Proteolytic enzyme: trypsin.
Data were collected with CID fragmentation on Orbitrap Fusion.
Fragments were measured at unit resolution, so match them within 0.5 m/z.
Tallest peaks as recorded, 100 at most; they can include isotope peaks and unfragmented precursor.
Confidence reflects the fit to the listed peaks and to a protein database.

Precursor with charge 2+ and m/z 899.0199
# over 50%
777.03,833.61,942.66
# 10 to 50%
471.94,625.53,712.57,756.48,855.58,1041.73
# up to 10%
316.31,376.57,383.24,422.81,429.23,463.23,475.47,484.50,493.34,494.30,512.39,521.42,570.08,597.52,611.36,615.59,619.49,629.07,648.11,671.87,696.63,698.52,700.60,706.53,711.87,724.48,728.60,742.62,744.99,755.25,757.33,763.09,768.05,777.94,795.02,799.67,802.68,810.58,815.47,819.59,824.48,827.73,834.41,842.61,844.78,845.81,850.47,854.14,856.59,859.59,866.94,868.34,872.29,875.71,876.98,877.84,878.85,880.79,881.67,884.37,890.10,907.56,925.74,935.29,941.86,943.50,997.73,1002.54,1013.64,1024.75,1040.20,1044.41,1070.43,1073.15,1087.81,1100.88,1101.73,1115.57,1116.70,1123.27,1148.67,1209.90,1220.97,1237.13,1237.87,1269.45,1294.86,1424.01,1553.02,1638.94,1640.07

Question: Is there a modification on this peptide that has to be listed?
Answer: Yes, a TMT 6/10/11-plex tag on the N-terminus.

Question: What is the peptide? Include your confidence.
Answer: [TMT6plex]-RTGAIVDVPVGEELL
Confidence in the match: high

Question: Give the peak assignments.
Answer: 471.94: b7++; 521.42: b8++; 597.52: b4-H2O; 619.49: b10++; 700.60: a5; 712.57: b12++; 728.60: b5; 756.48: y7; 757.33: y7 M+1; 777.03: b13++; 827.73: b6; 833.61: b14++; 855.58: y8; 856.59: y8 M+1; 890.10: parent-H2O++; 925.74: b7-NH3; 942.66: b7; 943.50: b7 M+1; 1024.75: b8-NH3; 1041.73: b8; 1237.87: b10; 1424.01: b12; 1553.02: b13

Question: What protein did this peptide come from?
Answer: ATP synthase F(1) complex subunit alpha, mitochondrial (Atp5f1a, Q03265), residues 133 to 147.

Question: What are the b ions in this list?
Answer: b5, b6, b7, b8, b10, b12, b13 and b14.